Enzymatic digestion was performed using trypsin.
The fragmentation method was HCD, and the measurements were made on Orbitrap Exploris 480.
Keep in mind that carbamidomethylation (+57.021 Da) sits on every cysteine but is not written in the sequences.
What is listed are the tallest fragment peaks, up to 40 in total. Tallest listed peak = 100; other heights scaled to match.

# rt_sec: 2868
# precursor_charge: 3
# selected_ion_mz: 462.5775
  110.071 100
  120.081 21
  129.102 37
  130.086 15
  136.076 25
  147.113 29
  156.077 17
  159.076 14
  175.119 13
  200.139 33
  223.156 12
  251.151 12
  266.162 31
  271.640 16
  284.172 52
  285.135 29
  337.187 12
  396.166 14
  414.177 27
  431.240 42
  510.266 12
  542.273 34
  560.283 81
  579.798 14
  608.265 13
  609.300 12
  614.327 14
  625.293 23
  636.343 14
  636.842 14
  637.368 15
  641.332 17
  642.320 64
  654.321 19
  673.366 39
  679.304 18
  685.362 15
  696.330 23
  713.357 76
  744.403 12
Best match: NLREEALEFHK (confident)
PTMs: none
Formula: C61H96N18O19
Theoretical neutral mass: 1384.7099 Da
Precursor error: +0.5 ppm
Matched intensity: 82%
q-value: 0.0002
Precursor neutral mass: 1384.711 Da
Assignments: 147.113 = y1, 284.172 = y2, 431.240 = y3, 560.283 = y4, 673.366 = y5, 337.187 = y5^2, 744.403 = y6, 579.798 = y9^2, 636.343 = y10^2, 642.320 = b5, 713.357 = b6, 129.102 = y1-18, 130.086 = y1-17, 266.162 = y2-18, 542.273 = y4-18, 271.640 = y4-18^2, 625.293 = b5-17, 696.330 = b6-17, 200.139 = a2, 614.327 = a5, 685.362 = a6, 285.135 = int. FH, 396.166 = int. EFH-18, 414.177 = int. EFH, 110.071 = imm(H), 120.081 = imm(F), 636.842 = y10^2+i